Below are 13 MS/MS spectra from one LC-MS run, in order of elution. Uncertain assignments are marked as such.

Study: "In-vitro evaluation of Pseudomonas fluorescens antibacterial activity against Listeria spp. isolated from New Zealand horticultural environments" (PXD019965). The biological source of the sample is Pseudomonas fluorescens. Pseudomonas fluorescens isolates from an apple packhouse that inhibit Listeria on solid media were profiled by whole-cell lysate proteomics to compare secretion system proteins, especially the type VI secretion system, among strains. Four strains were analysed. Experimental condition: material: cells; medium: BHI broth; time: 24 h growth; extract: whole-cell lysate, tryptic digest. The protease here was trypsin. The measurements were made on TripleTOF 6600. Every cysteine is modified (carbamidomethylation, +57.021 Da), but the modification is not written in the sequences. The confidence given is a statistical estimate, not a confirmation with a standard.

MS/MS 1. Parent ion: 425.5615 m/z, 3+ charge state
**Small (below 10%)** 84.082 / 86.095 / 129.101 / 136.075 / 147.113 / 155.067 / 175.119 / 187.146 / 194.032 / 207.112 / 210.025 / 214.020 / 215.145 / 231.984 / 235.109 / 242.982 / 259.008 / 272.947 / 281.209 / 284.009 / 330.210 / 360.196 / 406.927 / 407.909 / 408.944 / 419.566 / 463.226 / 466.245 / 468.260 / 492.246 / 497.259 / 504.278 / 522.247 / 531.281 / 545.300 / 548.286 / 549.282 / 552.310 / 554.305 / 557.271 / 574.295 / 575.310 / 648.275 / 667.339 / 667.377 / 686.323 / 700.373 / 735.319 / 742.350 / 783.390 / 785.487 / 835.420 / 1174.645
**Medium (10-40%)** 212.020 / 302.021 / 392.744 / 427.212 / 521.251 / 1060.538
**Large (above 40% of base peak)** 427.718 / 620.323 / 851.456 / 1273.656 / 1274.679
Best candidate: TLEREAAANTAK (65%); alternatively TIEREAAANTAK (25%)
I/L variants: identical fragment masses.
Fragment matches for the leading candidate: y(1) = 147.113, y(5) = 504.278, y(6) = 575.310, y(9)^2 = 466.245, y(10) = 1060.538, b(6) = 700.373, y(1)-H2O = 129.101, a(2) = 187.146, parent-H2O^3 = 419.566, Imm-L/I = 86.095

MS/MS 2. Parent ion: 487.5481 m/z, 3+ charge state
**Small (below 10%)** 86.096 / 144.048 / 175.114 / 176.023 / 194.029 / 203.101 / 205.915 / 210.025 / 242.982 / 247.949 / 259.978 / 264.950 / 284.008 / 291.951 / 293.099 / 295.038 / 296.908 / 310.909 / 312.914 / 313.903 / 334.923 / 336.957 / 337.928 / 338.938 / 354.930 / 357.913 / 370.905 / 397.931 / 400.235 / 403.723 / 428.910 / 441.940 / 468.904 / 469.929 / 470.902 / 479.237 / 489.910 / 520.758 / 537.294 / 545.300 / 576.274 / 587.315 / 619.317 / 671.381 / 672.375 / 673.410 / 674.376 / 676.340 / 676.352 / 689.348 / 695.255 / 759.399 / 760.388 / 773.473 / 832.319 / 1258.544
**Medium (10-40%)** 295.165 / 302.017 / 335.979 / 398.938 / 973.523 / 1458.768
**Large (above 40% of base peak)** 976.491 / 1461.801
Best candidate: TTLNQAHCEACR (90%)
PTMs: only the fixed ones
Molecular formula: C56H93N21O21S2
Fragment matches: y(5) = 695.255, y(6) = 832.319, y(10) = 1258.544, b(2) = 203.101, Imm-L/I = 86.096

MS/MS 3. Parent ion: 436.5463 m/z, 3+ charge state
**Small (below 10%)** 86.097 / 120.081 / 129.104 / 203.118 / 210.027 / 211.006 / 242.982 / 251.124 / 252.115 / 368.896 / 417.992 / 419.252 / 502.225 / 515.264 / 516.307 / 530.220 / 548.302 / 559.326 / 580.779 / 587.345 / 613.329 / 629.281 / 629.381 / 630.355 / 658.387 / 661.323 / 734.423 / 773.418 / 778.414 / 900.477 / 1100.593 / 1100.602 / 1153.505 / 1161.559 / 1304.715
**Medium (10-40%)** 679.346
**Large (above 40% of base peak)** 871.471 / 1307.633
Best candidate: FMNHVMESGKK (99%)
PTMs: none
Molecular formula: C56H90N16O16S2
Fragment matches: y(5) = 548.302, y(6) = 679.346, y(7) = 778.414, y(9)^2 = 515.264, y(10)^2 = 580.779, b(4) = 530.220, b(5) = 629.281, y(1)-H2O = 129.104, y(6)-H2O = 661.323, a(2) = 251.124, a(4) = 502.225, parent = 1307.633, Imm-F = 120.081

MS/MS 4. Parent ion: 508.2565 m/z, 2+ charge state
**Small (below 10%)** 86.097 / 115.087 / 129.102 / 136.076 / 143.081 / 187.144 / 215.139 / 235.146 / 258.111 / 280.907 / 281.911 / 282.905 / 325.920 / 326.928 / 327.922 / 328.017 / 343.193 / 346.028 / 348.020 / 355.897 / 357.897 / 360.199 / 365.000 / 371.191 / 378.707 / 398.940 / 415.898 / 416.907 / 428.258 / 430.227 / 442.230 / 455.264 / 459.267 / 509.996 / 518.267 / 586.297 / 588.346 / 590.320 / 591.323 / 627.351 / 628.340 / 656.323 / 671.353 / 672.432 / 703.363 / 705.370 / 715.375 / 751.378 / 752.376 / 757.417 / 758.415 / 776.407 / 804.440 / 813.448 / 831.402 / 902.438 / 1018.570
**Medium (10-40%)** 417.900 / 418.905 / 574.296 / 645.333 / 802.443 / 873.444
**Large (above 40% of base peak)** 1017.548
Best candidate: AADLADVGQR (90%)
PTMs: none
Molecular formula: C41H70N14O16
Fragment matches: y(3) = 360.199, y(4) = 459.267, y(5) = 574.296, y(6) = 645.333, y(7) = 758.415, y(8) = 873.444, b(2) = 143.081, b(3) = 258.111, b(4) = 371.191, b(5) = 442.230, b(7) = 656.323, a(2) = 115.087, Imm-L/I = 86.097

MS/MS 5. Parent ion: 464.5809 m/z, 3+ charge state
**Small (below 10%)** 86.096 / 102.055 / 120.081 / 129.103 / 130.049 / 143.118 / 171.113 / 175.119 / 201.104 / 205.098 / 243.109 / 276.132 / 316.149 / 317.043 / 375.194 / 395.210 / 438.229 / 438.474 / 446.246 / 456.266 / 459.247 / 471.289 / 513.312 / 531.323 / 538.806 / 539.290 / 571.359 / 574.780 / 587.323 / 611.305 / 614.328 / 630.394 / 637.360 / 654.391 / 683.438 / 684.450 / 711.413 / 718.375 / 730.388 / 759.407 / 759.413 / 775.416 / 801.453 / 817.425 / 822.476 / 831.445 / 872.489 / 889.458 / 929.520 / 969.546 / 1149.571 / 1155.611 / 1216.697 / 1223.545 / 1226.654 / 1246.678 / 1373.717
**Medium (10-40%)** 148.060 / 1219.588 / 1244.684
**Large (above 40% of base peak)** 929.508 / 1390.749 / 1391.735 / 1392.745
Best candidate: FGAFGKKPAATPAE (90%)
PTMs: none
Molecular formula: C65H98N16O18
Fragment matches: y(1) = 148.060, y(3) = 316.149, y(10) = 969.546, b(2) = 205.098, b(3) = 276.132, b(11)^2 = 538.806, b(12)^2 = 587.323, b(13) = 1244.684, y(1)-H2O = 130.049, b(12)-H2O = 1155.611, b(13)-H2O = 1226.654, b(13)-NH3^2 = 614.328, parent = 1391.735, Imm-E = 102.055, Imm-F = 120.081, parent+i = 1392.745

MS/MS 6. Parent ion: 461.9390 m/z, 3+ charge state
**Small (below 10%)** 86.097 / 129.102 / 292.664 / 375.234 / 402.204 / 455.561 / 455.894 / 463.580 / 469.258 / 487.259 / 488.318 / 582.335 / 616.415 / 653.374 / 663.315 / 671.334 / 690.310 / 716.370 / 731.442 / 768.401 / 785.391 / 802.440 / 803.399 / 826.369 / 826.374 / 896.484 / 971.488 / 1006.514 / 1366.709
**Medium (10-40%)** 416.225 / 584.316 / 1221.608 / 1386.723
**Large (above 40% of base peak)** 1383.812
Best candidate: NRPTLADKISLR (90%)
PTMs: none
Molecular formula: C59H106N20O18
Fragment matches: y(3) = 375.234, y(4) = 488.318, y(5) = 616.415, y(6) = 731.442, b(4) = 469.258, b(5) = 582.335, b(6) = 653.374, b(7) = 768.401, b(8) = 896.484, parent = 1383.812, Imm-L/I = 86.097

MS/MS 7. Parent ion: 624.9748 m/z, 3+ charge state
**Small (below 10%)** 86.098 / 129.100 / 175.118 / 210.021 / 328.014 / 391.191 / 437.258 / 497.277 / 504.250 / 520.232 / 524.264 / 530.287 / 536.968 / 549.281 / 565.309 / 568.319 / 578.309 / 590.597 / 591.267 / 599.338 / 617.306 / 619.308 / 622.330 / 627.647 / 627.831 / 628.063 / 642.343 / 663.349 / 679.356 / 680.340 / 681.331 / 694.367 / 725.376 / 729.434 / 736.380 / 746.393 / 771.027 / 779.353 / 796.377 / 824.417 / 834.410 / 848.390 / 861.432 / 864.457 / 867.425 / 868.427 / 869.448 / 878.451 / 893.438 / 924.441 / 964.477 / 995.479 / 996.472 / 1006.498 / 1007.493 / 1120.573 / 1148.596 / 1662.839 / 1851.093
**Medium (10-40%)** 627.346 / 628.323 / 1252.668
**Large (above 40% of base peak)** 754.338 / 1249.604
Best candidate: SHLVQDPTQIYAESER (99%)
PTMs: none
Molecular formula: C80H125N23O29
Fragment matches: y(1) = 175.118, y(3) = 391.191, y(4) = 520.232, y(5) = 591.267, y(6) = 754.338, y(7) = 867.425, y(8) = 995.479, y(15)^2 = 893.438, b(4) = 437.258, b(5) = 565.309, b(6) = 680.340, b(8) = 878.451, b(9) = 1006.498, parent-NH3^3 = 619.308, Imm-L/I = 86.098

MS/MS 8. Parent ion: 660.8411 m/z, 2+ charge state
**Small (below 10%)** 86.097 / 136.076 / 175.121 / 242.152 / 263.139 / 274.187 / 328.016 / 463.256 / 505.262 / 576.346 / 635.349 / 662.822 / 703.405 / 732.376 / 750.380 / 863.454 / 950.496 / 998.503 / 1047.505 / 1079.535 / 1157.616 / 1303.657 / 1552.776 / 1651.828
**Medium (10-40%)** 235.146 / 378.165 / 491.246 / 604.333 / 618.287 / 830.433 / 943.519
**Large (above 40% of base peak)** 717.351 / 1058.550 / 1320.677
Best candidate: YVDLIVNDDVR (99%)
PTMs: none
Molecular formula: C58H93N15O20
Fragment matches: y(1) = 175.121, y(2) = 274.187, y(5) = 618.287, y(6) = 717.351, y(7) = 830.433, y(8) = 943.519, y(9) = 1058.550, y(10) = 1157.616, b(2) = 263.139, b(3) = 378.165, b(4) = 491.246, b(5) = 604.333, b(6) = 703.405, b(9) = 1047.505, y(8)-H2O^2 = 463.256, a(2) = 235.146, parent = 1320.677, Imm-L/I = 86.097, Imm-Y = 136.076

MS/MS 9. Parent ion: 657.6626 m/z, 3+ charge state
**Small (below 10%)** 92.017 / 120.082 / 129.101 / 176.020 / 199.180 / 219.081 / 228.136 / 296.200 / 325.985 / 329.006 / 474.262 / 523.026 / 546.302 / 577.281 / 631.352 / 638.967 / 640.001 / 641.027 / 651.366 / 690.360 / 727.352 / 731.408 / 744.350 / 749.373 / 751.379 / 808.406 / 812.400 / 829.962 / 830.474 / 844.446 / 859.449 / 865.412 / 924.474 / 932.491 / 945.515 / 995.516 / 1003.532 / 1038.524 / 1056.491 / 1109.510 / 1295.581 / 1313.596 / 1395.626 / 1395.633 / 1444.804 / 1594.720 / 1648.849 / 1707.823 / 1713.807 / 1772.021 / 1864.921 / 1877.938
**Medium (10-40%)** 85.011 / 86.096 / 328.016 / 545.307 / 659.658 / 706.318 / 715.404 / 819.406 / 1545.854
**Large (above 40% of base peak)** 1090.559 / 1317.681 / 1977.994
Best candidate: EAGALREVDDAEGLAEAVR (90%)
PTMs: none
Molecular formula: C81H135N25O32
Fragment matches: y(4) = 474.262, y(5) = 545.307, y(7) = 715.404, y(8) = 844.446, b(10) = 1056.491, b(13) = 1313.596, b(15)^2 = 749.373, b(11)-H2O = 1109.510, b(13)-H2O = 1295.581, Imm-L/I = 86.096

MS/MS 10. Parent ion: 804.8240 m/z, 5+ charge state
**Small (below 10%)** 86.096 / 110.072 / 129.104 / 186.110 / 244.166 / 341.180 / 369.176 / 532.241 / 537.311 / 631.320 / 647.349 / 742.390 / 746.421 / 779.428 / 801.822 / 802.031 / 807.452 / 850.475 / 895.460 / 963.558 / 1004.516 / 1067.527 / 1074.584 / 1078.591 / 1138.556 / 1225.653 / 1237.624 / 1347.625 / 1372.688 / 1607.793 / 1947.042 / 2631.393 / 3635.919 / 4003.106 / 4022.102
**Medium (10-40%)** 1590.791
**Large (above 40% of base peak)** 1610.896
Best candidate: QGSIYVLDRATGQPVVPIHEVAVPQGAVAGDHTSPTQPK (60%); alternatively anything else (40%)
Fragment matches: y(2) = 244.166, y(8) = 895.460, y(10) = 1067.527, y(11) = 1138.556, y(12) = 1237.624, y(16) = 1590.791, y(26) = 2631.393, b(12)^2 = 631.320, y(1)-H2O = 129.104, b(4)-NH3 = 369.176, b(5)-NH3 = 532.241, b(13)-NH3 = 1372.688, Imm-L/I = 86.096, Imm-H = 110.072

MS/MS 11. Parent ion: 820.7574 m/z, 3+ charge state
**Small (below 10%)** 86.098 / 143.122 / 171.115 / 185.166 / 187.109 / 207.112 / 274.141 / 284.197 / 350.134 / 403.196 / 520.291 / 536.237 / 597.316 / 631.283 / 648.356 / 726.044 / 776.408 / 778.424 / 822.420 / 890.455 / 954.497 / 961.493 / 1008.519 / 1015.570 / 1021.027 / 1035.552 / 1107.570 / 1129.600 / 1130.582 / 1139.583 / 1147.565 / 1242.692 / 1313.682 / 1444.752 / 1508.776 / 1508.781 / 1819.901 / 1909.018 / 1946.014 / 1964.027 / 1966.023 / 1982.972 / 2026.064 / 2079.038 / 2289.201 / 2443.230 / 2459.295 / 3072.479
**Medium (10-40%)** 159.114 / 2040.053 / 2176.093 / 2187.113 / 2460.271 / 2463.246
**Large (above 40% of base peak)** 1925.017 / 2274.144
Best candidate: SVSFDPNLRPSLWAGEREMIR (90%)
PTMs: none
Molecular formula: C108H170N32O32S
Fragment matches: y(7) = 890.455, y(8) = 961.493, y(9) = 1147.565, y(12) = 1444.752, y(16) = 1925.017, y(17) = 2040.053, y(18) = 2187.113, y(19) = 2274.144, b(2) = 187.109, b(3) = 274.141, b(5) = 536.237, b(12) = 1313.682, y(16)-NH3^2 = 954.497, b(4)-H2O = 403.196, a(2) = 159.114, parent = 2460.271, SFD internal = 350.134, Imm-L/I = 86.098

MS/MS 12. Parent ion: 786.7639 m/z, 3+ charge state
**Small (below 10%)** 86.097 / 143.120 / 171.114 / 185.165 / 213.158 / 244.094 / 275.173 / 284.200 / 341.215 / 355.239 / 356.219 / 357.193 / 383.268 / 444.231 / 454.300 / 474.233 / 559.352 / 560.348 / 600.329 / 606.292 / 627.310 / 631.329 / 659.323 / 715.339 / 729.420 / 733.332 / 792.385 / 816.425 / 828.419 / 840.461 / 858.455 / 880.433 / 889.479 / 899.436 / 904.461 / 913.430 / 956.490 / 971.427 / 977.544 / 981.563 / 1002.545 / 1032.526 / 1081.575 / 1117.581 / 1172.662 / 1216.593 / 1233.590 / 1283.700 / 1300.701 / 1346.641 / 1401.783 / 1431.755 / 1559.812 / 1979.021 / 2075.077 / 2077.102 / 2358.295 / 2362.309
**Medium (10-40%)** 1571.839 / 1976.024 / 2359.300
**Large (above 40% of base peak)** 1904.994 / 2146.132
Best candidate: VLAVAPFTQMQGLLTNDGKVQK (99%)
PTMs: none
Molecular formula: C105H176N28O31S
Fragment matches: y(2) = 275.173, y(5) = 559.352, y(8) = 889.479, y(9) = 1002.545, y(11) = 1172.662, y(12) = 1300.701, y(13) = 1431.755, y(14) = 1559.812, y(16)^2 = 904.461, y(17) = 1904.994, y(18) = 1976.024, y(19) = 2075.077, y(20) = 2146.132, b(2) = 213.158, b(3) = 284.200, b(4) = 383.268, b(5) = 454.300, y(12)-NH3 = 1283.700, a(2) = 185.165, PFTQ internal = 474.233, PFTQMQ internal = 733.332, Imm-L/I = 86.097

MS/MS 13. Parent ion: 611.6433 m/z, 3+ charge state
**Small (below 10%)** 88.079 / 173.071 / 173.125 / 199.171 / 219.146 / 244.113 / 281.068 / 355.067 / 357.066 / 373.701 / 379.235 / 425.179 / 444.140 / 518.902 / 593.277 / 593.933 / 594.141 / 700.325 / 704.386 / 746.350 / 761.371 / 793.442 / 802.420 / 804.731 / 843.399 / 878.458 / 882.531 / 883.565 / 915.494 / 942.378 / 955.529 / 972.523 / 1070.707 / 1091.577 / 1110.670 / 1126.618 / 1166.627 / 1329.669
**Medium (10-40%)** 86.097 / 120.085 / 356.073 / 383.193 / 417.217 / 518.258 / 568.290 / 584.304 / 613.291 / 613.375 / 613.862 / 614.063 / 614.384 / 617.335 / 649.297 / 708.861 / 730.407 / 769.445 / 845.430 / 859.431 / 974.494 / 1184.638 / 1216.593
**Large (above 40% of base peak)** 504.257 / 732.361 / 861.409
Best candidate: VFDGVMPLLEDLSGQGR (95%)
PTMs: none
Molecular formula: C80H129N21O26S
Fragment matches: y(4) = 417.217, y(5) = 504.257, y(6) = 617.335, y(7) = 732.361, y(8) = 861.409, y(9) = 974.494, y(11) = 1184.638, b(5) = 518.258, b(6) = 649.297, b(7) = 746.350, b(8) = 859.431, b(9) = 972.523, b(11) = 1216.593, b(12) = 1329.669, y(5)-NH3^2 = 244.113, y(8)-H2O = 843.399, y(11)-H2O = 1166.627, y(11)-NH3^2 = 584.304, a(2) = 219.146, Imm-L/I = 86.097